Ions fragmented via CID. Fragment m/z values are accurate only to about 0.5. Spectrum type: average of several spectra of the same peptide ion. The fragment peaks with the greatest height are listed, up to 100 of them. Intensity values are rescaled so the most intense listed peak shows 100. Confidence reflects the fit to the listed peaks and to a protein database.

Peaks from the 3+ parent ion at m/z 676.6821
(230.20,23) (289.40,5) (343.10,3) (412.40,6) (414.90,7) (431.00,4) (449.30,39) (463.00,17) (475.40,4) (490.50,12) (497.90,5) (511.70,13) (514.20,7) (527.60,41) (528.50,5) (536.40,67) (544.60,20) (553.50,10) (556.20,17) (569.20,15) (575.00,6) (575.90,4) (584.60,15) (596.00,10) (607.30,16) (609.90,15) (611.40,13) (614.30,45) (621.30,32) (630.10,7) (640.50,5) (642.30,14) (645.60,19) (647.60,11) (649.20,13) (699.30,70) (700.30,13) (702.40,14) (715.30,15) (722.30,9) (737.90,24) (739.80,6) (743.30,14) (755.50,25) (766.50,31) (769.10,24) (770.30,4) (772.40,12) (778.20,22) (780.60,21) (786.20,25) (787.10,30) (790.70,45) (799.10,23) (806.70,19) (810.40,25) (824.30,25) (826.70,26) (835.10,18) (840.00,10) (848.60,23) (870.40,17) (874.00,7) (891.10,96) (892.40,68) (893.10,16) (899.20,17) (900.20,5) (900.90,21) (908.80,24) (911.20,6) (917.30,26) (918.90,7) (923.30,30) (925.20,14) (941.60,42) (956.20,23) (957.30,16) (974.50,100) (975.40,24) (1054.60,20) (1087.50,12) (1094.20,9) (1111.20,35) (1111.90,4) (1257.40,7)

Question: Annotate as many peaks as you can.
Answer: 449.30 y4; 536.40 y5 +S; 699.30 y6 +Y; 917.30 y8 +MS; 974.50 y9 +G; 1087.50 y10 +L; 544.60 y10^2; 230.20 b2 +TQ; 343.10 b3 +L; 642.30 b6 +ADI; 755.50 b7 +L; 1054.60 b10 +SVL; 1111.90 b11 +G; 790.70 b15^2; 941.60 b9 or b18^2; 700.30 y6 iso1; 975.40 y9 iso1

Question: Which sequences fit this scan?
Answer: TQLADILSVLGMSYSNTSK
Estimated confidence: very strong

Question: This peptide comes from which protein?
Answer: 26S proteasome regulatory subunit rpn1 (rpn1, P87048), residues 121 to 139.

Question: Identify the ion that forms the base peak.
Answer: That peak, m/z 974.50, is y9: the last 9 residues (GMSYSNTSK), charge 1+.

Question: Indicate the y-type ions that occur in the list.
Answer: y4, y5, y6, y8, y9 and y10.